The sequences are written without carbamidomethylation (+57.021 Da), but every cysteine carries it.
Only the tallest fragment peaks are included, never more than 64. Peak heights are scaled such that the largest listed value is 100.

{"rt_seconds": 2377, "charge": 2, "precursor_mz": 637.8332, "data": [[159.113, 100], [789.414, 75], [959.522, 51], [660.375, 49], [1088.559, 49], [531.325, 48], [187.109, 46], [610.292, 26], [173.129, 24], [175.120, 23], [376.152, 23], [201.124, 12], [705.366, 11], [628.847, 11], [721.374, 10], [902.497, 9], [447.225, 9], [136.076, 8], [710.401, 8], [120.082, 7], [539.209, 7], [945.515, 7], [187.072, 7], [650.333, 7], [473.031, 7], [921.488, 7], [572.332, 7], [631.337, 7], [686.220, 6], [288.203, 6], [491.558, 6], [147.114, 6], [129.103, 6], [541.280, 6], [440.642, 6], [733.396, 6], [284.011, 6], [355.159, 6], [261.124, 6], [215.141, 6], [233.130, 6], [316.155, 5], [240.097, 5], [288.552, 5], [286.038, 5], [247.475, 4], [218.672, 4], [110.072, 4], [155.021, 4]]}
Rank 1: SVEGLQ(+0.98)EGSVLR (confidence 99%)
Monoisotopic mass: 1273.6514 Da; Intensity explained: 62%; Source protein: Clustered mitochondria protein homolog (CLUH, O75153); Protein positions: 106-117
Marked peaks: y1 = 175.120, y2 = 288.203, y5 = 531.325, y6 = 660.375, y7 = 789.414, y8 = 902.497, y9 = 959.522, y10 = 1088.559, b2 = 187.109, b3 = 316.155, b4-H2O = 355.159, a2 = 159.113, internal EG = 187.072

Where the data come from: The biological material was derived from Homo sapiens. Proteins were subjected to digestion with trypsin. The method of fragmentation was HCD.